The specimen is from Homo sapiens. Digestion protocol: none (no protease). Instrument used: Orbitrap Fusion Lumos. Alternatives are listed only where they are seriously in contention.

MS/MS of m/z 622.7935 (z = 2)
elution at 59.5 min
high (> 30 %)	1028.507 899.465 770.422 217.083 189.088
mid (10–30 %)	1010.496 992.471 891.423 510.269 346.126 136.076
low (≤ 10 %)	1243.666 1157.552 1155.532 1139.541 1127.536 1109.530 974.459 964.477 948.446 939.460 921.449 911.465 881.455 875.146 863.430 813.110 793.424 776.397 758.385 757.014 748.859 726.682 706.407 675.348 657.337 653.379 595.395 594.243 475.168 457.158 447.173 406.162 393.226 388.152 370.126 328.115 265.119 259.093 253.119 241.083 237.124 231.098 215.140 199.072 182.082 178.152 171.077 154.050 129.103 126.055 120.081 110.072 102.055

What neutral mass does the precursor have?
In daltons, 1243.572, from (m/z − 1.00728) × 2.

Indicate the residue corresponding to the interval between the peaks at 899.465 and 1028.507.
The observed gap, 129.042, agrees with the residue mass of glutamate (E), 129.043.

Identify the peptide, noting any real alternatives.
SEEEFLRTYA (0.99)

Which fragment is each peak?
102.055 (imm. E) | 120.081 (imm. F) | 136.076 (imm. Y) | 189.088 (a2+) | 199.072 (b2-H2O+) | 217.083 (b2+) | 231.098 (internal EE-CO) | 237.124 (internal TY-CO) | 241.083 (internal EE-H2O) | 253.119 (y2+) | 259.093 (internal EE) | 265.119 (internal TY) | 328.115 (b3-H2O+) | 346.126 (b3+) | 388.152 (internal EEF-H2O) | 406.162 (internal EEF) | 447.173 (a4+) | 457.158 (b4-H2O+) | 475.168 (b4+) | 510.269 (y4+) | 770.422 (y6+) | 863.430 (a7+) | 881.455 (y7-H2O+) | 891.423 (b7+) | 899.465 (y7+) | 964.477 (a8+) | 974.459 (b8-H2O+) | 992.471 (b8+) | 1010.496 (y8-H2O+) | 1028.507 (y8+) | 1127.536 (a9+) | 1139.541 (y9-H2O+) | 1155.532 (b9+) | 1157.552 (y9+)